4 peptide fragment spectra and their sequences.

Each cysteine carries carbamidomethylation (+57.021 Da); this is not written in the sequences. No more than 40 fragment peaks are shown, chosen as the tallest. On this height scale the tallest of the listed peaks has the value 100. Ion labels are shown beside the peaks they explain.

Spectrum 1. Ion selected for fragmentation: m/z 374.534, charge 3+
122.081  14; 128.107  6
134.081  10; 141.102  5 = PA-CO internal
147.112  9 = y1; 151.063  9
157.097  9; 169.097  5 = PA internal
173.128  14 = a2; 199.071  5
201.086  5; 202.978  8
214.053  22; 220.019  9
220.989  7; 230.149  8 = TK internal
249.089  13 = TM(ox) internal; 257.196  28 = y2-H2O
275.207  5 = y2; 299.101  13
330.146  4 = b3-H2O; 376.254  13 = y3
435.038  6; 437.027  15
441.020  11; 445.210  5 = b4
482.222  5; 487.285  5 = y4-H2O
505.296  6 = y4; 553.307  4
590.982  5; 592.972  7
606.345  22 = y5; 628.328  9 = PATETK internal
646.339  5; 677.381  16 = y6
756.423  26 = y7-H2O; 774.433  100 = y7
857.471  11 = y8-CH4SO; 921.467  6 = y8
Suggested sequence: VTM(ox)PATETKK (confidence 0.99)

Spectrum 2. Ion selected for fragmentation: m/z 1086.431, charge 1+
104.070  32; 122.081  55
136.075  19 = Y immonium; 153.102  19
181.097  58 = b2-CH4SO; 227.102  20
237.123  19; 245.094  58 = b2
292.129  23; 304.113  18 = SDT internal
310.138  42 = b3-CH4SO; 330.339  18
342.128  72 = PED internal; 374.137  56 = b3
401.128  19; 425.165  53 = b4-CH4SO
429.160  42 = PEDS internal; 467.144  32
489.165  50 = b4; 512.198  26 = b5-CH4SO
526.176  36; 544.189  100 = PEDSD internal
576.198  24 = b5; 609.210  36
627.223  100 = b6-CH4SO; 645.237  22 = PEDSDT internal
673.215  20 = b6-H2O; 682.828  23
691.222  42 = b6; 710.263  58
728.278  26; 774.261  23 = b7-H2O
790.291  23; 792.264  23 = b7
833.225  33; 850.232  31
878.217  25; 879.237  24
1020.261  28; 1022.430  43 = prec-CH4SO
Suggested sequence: M(ox)PEDSDTYL (confidence 0.99)

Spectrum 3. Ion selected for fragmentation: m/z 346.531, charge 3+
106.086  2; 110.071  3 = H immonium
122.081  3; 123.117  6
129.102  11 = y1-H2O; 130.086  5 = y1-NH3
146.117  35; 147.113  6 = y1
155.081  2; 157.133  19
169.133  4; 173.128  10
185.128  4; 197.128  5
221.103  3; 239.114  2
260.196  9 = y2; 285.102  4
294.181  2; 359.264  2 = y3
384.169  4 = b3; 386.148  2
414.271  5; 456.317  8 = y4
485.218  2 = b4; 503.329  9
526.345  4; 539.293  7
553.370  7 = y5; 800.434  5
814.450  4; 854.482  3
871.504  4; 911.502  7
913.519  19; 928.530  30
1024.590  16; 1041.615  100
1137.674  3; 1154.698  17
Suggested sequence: VM(ox)HTPPVLK (confidence 0.90)

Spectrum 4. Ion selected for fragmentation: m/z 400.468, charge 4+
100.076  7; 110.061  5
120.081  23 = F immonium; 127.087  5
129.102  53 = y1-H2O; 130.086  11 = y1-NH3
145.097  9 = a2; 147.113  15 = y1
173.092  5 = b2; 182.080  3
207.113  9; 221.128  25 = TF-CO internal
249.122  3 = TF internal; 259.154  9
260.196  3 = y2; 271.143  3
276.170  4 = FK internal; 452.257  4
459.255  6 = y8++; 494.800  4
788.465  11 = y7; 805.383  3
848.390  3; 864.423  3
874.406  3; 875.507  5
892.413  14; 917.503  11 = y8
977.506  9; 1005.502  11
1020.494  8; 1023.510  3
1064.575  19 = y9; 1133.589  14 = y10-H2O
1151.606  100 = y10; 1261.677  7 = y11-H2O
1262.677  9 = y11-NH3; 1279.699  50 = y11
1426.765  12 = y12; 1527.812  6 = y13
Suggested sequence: ATFKSFEDRVGTIK (confidence 0.99)

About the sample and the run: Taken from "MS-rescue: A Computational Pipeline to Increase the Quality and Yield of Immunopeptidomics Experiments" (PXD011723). Sample from Homo sapiens. Detergent lysis, W6/32 anti-HLA class I immunoprecipitation, acid elution, reversed-phase prefractionation pooled into two fractions (odd/even), nano-UPLC-MS/MS on Orbitrap Fusion Lumos, unspecific cleavage, label-free. The peptides under study were measured in the absence of a protease digestion step. Mass spectrometer used: Orbitrap Fusion Lumos.